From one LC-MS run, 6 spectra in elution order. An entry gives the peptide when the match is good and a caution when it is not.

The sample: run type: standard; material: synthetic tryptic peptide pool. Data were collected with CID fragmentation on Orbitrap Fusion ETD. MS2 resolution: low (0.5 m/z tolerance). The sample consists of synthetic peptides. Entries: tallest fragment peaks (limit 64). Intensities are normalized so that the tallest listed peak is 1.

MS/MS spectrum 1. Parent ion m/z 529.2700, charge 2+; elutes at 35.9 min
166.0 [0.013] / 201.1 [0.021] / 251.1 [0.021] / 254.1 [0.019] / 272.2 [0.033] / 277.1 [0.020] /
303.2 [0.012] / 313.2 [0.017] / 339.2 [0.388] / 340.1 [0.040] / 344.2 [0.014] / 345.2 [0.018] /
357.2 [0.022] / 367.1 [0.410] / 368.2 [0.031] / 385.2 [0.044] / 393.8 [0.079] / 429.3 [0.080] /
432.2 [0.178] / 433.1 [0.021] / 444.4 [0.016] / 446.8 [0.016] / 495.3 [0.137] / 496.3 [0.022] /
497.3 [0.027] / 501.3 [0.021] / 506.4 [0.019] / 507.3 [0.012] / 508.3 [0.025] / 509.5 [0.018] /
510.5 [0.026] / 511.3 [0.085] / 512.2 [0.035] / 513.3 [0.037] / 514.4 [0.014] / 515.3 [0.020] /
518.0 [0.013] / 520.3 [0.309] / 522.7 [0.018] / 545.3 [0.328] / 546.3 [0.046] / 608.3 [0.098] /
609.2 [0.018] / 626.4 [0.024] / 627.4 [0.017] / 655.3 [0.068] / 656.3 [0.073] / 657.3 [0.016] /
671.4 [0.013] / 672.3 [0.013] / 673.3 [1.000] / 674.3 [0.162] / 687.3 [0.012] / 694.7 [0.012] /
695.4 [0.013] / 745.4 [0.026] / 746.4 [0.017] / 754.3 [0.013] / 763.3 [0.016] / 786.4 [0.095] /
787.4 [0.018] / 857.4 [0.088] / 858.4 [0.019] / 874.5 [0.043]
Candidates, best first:
#1 EAAIQLHEF (confidence 99%)
Annotation:
166.0 [0.013] (?) / 201.1 [0.021] (b2) / 251.1 [0.021] (?) / 254.1 [0.019] (?) / 272.2 [0.033] (b3) / 277.1 [0.020] (?) /
303.2 [0.012] (?) / 313.2 [0.017] (?) / 339.2 [0.388] (?) / 340.1 [0.040] (?) / 344.2 [0.014] (?) / 345.2 [0.018] (?) /
357.2 [0.022] (a4) / 367.1 [0.410] (b4-H2O) / 368.2 [0.031] (?) / 385.2 [0.044] (b4) / 393.8 [0.079] (y6(2+)) / 429.3 [0.080] (y7(2+)) /
432.2 [0.178] (y3) / 433.1 [0.021] (y3 iso1) / 444.4 [0.016] (?) / 446.8 [0.016] (?) / 495.3 [0.137] (b5-H2O) / 496.3 [0.022] (?) /
497.3 [0.027] (?) / 501.3 [0.021] (?) / 506.4 [0.019] (?) / 507.3 [0.012] (?) / 508.3 [0.025] (?) / 509.5 [0.018] (?) /
510.5 [0.026] (?) / 511.3 [0.085] (?) / 512.2 [0.035] (?) / 513.3 [0.037] (b5) / 514.4 [0.014] (b5 iso1) / 515.3 [0.020] (?) /
518.0 [0.013] (?) / 520.3 [0.309] (precursor-H2O(2+)) / 522.7 [0.018] (?) / 545.3 [0.328] (y4) / 546.3 [0.046] (y4 iso1) / 608.3 [0.098] (b6-H2O) /
609.2 [0.018] (b6-H2O iso1) / 626.4 [0.024] (b6) / 627.4 [0.017] (?) / 655.3 [0.068] (y5-H2O) / 656.3 [0.073] (y5-NH3) / 657.3 [0.016] (y5-NH3 iso1) /
671.4 [0.013] (?) / 672.3 [0.013] (?) / 673.3 [1.000] (y5) / 674.3 [0.162] (y5 iso1) / 687.3 [0.012] (?) / 694.7 [0.012] (?) /
695.4 [0.013] (?) / 745.4 [0.026] (b7-H2O) / 746.4 [0.017] (?) / 754.3 [0.013] (?) / 763.3 [0.016] (?) / 786.4 [0.095] (y6) /
787.4 [0.018] (y6 iso1) / 857.4 [0.088] (y7) / 858.4 [0.019] (y7 iso1) / 874.5 [0.043] (b8-H2O)

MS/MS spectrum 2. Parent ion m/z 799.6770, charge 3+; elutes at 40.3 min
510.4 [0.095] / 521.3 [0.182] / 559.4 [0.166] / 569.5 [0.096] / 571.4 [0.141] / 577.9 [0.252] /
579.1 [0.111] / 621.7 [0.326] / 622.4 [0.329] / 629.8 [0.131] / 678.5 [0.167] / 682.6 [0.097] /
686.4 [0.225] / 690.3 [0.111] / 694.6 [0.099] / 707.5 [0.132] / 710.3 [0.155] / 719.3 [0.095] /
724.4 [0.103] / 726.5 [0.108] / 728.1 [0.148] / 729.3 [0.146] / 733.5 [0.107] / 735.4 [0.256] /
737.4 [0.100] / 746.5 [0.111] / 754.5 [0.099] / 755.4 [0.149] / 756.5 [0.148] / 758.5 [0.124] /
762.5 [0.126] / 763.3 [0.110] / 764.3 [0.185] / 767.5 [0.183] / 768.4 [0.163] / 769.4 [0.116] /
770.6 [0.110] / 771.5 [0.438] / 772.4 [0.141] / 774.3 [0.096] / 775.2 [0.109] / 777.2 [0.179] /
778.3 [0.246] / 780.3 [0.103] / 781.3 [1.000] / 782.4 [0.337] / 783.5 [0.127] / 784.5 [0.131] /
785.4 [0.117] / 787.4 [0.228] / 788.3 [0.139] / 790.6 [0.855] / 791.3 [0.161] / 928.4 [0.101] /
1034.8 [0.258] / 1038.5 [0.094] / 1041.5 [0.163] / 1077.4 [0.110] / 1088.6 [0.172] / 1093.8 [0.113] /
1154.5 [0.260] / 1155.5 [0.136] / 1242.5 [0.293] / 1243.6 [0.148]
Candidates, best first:
#1 M(ox)DSHSGEPALLPC(cam)GTC(cam)DMVFR picked at isotope +1 (confidence 75%)
Annotation:
510.4 [0.095] (?) / 521.3 [0.182] (b10(2+)) / 559.4 [0.166] (?) / 569.5 [0.096] (?) / 571.4 [0.141] (?) / 577.9 [0.252] (b11(2+)) /
579.1 [0.111] (?) / 621.7 [0.326] (y10(2+)) / 622.4 [0.329] (?) / 629.8 [0.131] (?) / 678.5 [0.167] (y11(2+)) / 682.6 [0.097] (?) /
686.4 [0.225] (?) / 690.3 [0.111] (?) / 694.6 [0.099] (?) / 707.5 [0.132] (?) / 710.3 [0.155] (?) / 719.3 [0.095] (?) /
724.4 [0.103] (?) / 726.5 [0.108] (?) / 728.1 [0.148] (?) / 729.3 [0.146] (?) / 733.5 [0.107] (?) / 735.4 [0.256] (?) /
737.4 [0.100] (?) / 746.5 [0.111] (?) / 754.5 [0.099] (?) / 755.4 [0.149] (?) / 756.5 [0.148] (?) / 758.5 [0.124] (?) /
762.5 [0.126] (?) / 763.3 [0.110] (?) / 764.3 [0.185] (?) / 767.5 [0.183] (?) / 768.4 [0.163] (?) / 769.4 [0.116] (?) /
770.6 [0.110] (?) / 771.5 [0.438] (?) / 772.4 [0.141] (?) / 774.3 [0.096] (?) / 775.2 [0.109] (?) / 777.2 [0.179] (?) /
778.3 [0.246] (?) / 780.3 [0.103] (?) / 781.3 [1.000] (?) / 782.4 [0.337] (?) / 783.5 [0.127] (?) / 784.5 [0.131] (?) /
785.4 [0.117] (?) / 787.4 [0.228] (?) / 788.3 [0.139] (?) / 790.6 [0.855] (?) / 791.3 [0.161] (?) / 928.4 [0.101] (y7 or b9) /
1034.8 [0.258] (?) / 1038.5 [0.094] (?) / 1041.5 [0.163] (b10) / 1077.4 [0.110] (?) / 1088.6 [0.172] (?) / 1093.8 [0.113] (?) /
1154.5 [0.260] (b11) / 1155.5 [0.136] (b11 iso1) / 1242.5 [0.293] (y10) / 1243.6 [0.148] (y10 iso1)

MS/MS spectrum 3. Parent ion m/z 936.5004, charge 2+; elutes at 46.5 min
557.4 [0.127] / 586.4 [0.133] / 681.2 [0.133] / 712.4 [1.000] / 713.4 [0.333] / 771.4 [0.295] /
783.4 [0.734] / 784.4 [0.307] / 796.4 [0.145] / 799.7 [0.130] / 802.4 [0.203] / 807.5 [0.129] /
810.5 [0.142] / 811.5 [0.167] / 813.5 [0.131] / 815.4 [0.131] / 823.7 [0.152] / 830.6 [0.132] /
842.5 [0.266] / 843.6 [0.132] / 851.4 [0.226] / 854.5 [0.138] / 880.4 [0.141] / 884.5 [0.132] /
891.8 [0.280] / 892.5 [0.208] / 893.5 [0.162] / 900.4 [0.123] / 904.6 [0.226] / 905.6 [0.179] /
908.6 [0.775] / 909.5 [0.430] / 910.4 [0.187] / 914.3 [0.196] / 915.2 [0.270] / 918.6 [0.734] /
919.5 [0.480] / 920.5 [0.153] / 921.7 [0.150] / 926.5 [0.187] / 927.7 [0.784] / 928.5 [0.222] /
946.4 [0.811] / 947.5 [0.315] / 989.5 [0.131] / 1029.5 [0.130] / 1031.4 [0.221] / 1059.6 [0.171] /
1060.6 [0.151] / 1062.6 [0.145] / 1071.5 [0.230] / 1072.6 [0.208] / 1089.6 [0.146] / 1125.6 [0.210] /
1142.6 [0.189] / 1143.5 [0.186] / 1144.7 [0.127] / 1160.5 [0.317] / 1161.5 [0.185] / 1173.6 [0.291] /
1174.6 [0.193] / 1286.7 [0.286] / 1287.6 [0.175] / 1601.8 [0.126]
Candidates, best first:
#1 EELTILNIYAPNTGAPR (confidence 90%)
Annotation:
557.4 [0.127] (?) / 586.4 [0.133] (b5) / 681.2 [0.133] (?) / 712.4 [1.000] (y7) / 713.4 [0.333] (y7 iso1) / 771.4 [0.295] (?) /
783.4 [0.734] (y8) / 784.4 [0.307] (y8 iso1) / 796.4 [0.145] (b7-NH3) / 799.7 [0.130] (?) / 802.4 [0.203] (?) / 807.5 [0.129] (y15(2+)) /
810.5 [0.142] (?) / 811.5 [0.167] (?) / 813.5 [0.131] (b7) / 815.4 [0.131] (?) / 823.7 [0.152] (?) / 830.6 [0.132] (?) /
842.5 [0.266] (?) / 843.6 [0.132] (?) / 851.4 [0.226] (?) / 854.5 [0.138] (?) / 880.4 [0.141] (?) / 884.5 [0.132] (?) /
891.8 [0.280] (?) / 892.5 [0.208] (?) / 893.5 [0.162] (?) / 900.4 [0.123] (?) / 904.6 [0.226] (?) / 905.6 [0.179] (?) /
908.6 [0.775] (b8-H2O) / 909.5 [0.430] (b8-H2O iso1) / 910.4 [0.187] (?) / 914.3 [0.196] (?) / 915.2 [0.270] (?) / 918.6 [0.734] (?) /
919.5 [0.480] (?) / 920.5 [0.153] (?) / 921.7 [0.150] (?) / 926.5 [0.187] (b8) / 927.7 [0.784] (precursor-H2O(2+)) / 928.5 [0.222] (?) /
946.4 [0.811] (y9) / 947.5 [0.315] (y9 iso1) / 989.5 [0.131] (?) / 1029.5 [0.130] (?) / 1031.4 [0.221] (?) / 1059.6 [0.171] (y10) /
1060.6 [0.151] (?) / 1062.6 [0.145] (?) / 1071.5 [0.230] (b9-H2O) / 1072.6 [0.208] (?) / 1089.6 [0.146] (b9) / 1125.6 [0.210] (?) /
1142.6 [0.189] (b10-H2O) / 1143.5 [0.186] (?) / 1144.7 [0.127] (?) / 1160.5 [0.317] (b10) / 1161.5 [0.185] (b10 iso1) / 1173.6 [0.291] (y11) /
1174.6 [0.193] (y11 iso1) / 1286.7 [0.286] (y12) / 1287.6 [0.175] (y12 iso1) / 1601.8 [0.126] (?)

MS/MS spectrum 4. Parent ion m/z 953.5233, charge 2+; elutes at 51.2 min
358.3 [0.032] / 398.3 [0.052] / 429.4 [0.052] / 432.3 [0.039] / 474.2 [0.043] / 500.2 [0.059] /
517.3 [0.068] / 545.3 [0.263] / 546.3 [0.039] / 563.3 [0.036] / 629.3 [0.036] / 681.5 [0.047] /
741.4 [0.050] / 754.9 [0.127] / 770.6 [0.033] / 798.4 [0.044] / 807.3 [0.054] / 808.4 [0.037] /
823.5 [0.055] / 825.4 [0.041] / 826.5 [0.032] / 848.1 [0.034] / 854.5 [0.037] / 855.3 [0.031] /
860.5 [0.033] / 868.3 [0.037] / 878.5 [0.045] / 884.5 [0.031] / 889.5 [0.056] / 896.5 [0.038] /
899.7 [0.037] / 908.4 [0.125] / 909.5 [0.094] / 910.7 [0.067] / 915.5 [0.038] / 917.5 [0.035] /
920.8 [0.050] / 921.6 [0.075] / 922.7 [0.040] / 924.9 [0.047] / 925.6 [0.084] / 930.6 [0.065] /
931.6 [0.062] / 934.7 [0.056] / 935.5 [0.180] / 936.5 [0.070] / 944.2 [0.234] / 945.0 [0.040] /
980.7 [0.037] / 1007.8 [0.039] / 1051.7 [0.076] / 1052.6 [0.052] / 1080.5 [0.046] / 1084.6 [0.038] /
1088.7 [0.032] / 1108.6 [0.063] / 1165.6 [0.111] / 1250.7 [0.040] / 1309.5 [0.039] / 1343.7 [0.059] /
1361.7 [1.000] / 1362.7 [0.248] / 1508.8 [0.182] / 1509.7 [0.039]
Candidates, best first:
#1 LRFPVQGTVTFEDVAVK (confidence 85%)
Annotation:
358.3 [0.032] (?) / 398.3 [0.052] (y4-H2O) / 429.4 [0.052] (?) / 432.3 [0.039] (?) / 474.2 [0.043] (?) / 500.2 [0.059] (?) /
517.3 [0.068] (?) / 545.3 [0.263] (?) / 546.3 [0.039] (?) / 563.3 [0.036] (?) / 629.3 [0.036] (?) / 681.5 [0.047] (?) /
741.4 [0.050] (b6) / 754.9 [0.127] (?) / 770.6 [0.033] (a7) / 798.4 [0.044] (b7) / 807.3 [0.054] (y7) / 808.4 [0.037] (?) /
823.5 [0.055] (?) / 825.4 [0.041] (?) / 826.5 [0.032] (?) / 848.1 [0.034] (?) / 854.5 [0.037] (?) / 855.3 [0.031] (?) /
860.5 [0.033] (?) / 868.3 [0.037] (?) / 878.5 [0.045] (?) / 884.5 [0.031] (?) / 889.5 [0.056] (?) / 896.5 [0.038] (?) /
899.7 [0.037] (?) / 908.4 [0.125] (y8) / 909.5 [0.094] (?) / 910.7 [0.067] (?) / 915.5 [0.038] (?) / 917.5 [0.035] (?) /
920.8 [0.050] (?) / 921.6 [0.075] (?) / 922.7 [0.040] (?) / 924.9 [0.047] (?) / 925.6 [0.084] (?) / 930.6 [0.065] (?) /
931.6 [0.062] (?) / 934.7 [0.056] (?) / 935.5 [0.180] (?) / 936.5 [0.070] (?) / 944.2 [0.234] (precursor-H2O(2+)) / 945.0 [0.040] (?) /
980.7 [0.037] (b9-H2O) / 1007.8 [0.039] (?) / 1051.7 [0.076] (?) / 1052.6 [0.052] (?) / 1080.5 [0.046] (?) / 1084.6 [0.038] (?) /
1088.7 [0.032] (?) / 1108.6 [0.063] (y10) / 1165.6 [0.111] (y11) / 1250.7 [0.040] (?) / 1309.5 [0.039] (?) / 1343.7 [0.059] (?) /
1361.7 [1.000] (?) / 1362.7 [0.248] (?) / 1508.8 [0.182] (?) / 1509.7 [0.039] (?)

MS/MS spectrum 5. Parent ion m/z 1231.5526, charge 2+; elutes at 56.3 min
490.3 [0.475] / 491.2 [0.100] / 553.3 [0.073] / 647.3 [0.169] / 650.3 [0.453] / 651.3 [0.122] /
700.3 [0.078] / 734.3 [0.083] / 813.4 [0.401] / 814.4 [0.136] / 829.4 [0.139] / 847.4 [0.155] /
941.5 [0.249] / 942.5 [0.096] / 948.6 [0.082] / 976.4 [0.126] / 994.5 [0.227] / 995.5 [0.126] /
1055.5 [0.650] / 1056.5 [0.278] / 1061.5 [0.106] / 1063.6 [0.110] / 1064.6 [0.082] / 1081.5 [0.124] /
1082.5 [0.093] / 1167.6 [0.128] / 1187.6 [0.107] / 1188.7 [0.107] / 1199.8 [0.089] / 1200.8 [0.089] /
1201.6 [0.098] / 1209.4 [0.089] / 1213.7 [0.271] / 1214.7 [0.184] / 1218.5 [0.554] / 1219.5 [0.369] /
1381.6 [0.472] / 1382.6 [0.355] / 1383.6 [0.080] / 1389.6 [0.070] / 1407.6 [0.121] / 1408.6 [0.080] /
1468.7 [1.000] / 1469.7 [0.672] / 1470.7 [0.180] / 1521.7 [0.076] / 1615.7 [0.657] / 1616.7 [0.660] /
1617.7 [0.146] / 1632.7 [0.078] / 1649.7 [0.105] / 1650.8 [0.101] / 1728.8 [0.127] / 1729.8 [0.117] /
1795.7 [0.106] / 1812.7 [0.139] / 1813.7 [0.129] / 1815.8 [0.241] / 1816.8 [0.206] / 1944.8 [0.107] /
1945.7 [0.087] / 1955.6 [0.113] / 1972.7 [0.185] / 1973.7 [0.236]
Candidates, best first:
#1 PAAMFESLFSYYNQYC(cam)PAFR (confidence 99%)
Annotation:
490.3 [0.475] (y4) / 491.2 [0.100] (y4 iso1) / 553.3 [0.073] (?) / 647.3 [0.169] (b6) / 650.3 [0.453] (y5) / 651.3 [0.122] (y5 iso1) /
700.3 [0.078] (?) / 734.3 [0.083] (b7) / 813.4 [0.401] (y6) / 814.4 [0.136] (y6 iso1) / 829.4 [0.139] (b8-H2O) / 847.4 [0.155] (b8) /
941.5 [0.249] (y7) / 942.5 [0.096] (y7 iso1) / 948.6 [0.082] (?) / 976.4 [0.126] (b9-H2O) / 994.5 [0.227] (b9) / 995.5 [0.126] (b9 iso1) /
1055.5 [0.650] (y8) / 1056.5 [0.278] (y8 iso1) / 1061.5 [0.106] (?) / 1063.6 [0.110] (b10-H2O) / 1064.6 [0.082] (b10-H2O iso1) / 1081.5 [0.124] (b10) /
1082.5 [0.093] (b10 iso1) / 1167.6 [0.128] (?) / 1187.6 [0.107] (?) / 1188.7 [0.107] (?) / 1199.8 [0.089] (?) / 1200.8 [0.089] (?) /
1201.6 [0.098] (y9-NH3) / 1209.4 [0.089] (?) / 1213.7 [0.271] (?) / 1214.7 [0.184] (?) / 1218.5 [0.554] (y9) / 1219.5 [0.369] (y9 iso1) /
1381.6 [0.472] (y10) / 1382.6 [0.355] (y10 iso1) / 1383.6 [0.080] (?) / 1389.6 [0.070] (b12-H2O) / 1407.6 [0.121] (b12) / 1408.6 [0.080] (b12 iso1) /
1468.7 [1.000] (y11) / 1469.7 [0.672] (y11 iso1) / 1470.7 [0.180] (?) / 1521.7 [0.076] (b13) / 1615.7 [0.657] (y12) / 1616.7 [0.660] (y12 iso1) /
1617.7 [0.146] (?) / 1632.7 [0.078] (b14-NH3) / 1649.7 [0.105] (b14) / 1650.8 [0.101] (b14 iso1) / 1728.8 [0.127] (y13) / 1729.8 [0.117] (y13 iso1) /
1795.7 [0.106] (b15-NH3) / 1812.7 [0.139] (b15) / 1813.7 [0.129] (b15 iso1) / 1815.8 [0.241] (y14) / 1816.8 [0.206] (y14 iso1) / 1944.8 [0.107] (y15) /
1945.7 [0.087] (y15 iso1) / 1955.6 [0.113] (?) / 1972.7 [0.185] (?) / 1973.7 [0.236] (?)

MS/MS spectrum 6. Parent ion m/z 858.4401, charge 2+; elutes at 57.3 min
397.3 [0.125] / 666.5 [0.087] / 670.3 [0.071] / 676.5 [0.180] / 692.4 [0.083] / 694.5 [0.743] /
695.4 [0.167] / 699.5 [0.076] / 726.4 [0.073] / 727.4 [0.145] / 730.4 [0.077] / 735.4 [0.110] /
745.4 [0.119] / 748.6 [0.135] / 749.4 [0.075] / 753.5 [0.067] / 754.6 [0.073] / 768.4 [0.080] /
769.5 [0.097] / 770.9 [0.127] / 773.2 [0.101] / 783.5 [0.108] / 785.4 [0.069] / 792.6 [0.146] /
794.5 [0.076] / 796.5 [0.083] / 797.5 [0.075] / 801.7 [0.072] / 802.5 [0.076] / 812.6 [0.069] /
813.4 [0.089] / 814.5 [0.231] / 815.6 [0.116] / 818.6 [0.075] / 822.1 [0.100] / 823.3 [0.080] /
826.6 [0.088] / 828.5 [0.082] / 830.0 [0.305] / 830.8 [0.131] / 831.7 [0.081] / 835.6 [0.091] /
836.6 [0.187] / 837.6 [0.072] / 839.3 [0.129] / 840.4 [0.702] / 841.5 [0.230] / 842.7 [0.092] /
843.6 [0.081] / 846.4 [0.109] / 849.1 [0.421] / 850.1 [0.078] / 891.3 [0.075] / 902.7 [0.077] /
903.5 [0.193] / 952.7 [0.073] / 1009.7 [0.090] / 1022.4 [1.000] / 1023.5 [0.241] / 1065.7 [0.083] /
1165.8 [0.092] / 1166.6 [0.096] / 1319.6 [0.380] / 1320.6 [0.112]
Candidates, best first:
#1 LGILPSIPQC(cam)NFDEL (confidence 60%)
Annotation:
397.3 [0.125] (b4) / 666.5 [0.087] (?) / 670.3 [0.071] (?) / 676.5 [0.180] (b7-H2O) / 692.4 [0.083] (?) / 694.5 [0.743] (b7) /
695.4 [0.167] (b7 iso1) / 699.5 [0.076] (?) / 726.4 [0.073] (?) / 727.4 [0.145] (?) / 730.4 [0.077] (?) / 735.4 [0.110] (?) /
745.4 [0.119] (?) / 748.6 [0.135] (?) / 749.4 [0.075] (?) / 753.5 [0.067] (?) / 754.6 [0.073] (?) / 768.4 [0.080] (?) /
769.5 [0.097] (?) / 770.9 [0.127] (?) / 773.2 [0.101] (?) / 783.5 [0.108] (?) / 785.4 [0.069] (?) / 792.6 [0.146] (?) /
794.5 [0.076] (?) / 796.5 [0.083] (?) / 797.5 [0.075] (?) / 801.7 [0.072] (?) / 802.5 [0.076] (?) / 812.6 [0.069] (?) /
813.4 [0.089] (?) / 814.5 [0.231] (?) / 815.6 [0.116] (?) / 818.6 [0.075] (?) / 822.1 [0.100] (?) / 823.3 [0.080] (?) /
826.6 [0.088] (?) / 828.5 [0.082] (?) / 830.0 [0.305] (?) / 830.8 [0.131] (?) / 831.7 [0.081] (?) / 835.6 [0.091] (?) /
836.6 [0.187] (?) / 837.6 [0.072] (?) / 839.3 [0.129] (?) / 840.4 [0.702] (?) / 841.5 [0.230] (?) / 842.7 [0.092] (?) /
843.6 [0.081] (?) / 846.4 [0.109] (?) / 849.1 [0.421] (precursor-H2O(2+)) / 850.1 [0.078] (?) / 891.3 [0.075] (?) / 902.7 [0.077] (b9-NH3) /
903.5 [0.193] (?) / 952.7 [0.073] (?) / 1009.7 [0.090] (?) / 1022.4 [1.000] (y8) / 1023.5 [0.241] (y8 iso1) / 1065.7 [0.083] (?) /
1165.8 [0.092] (?) / 1166.6 [0.096] (?) / 1319.6 [0.380] (y11) / 1320.6 [0.112] (y11 iso1)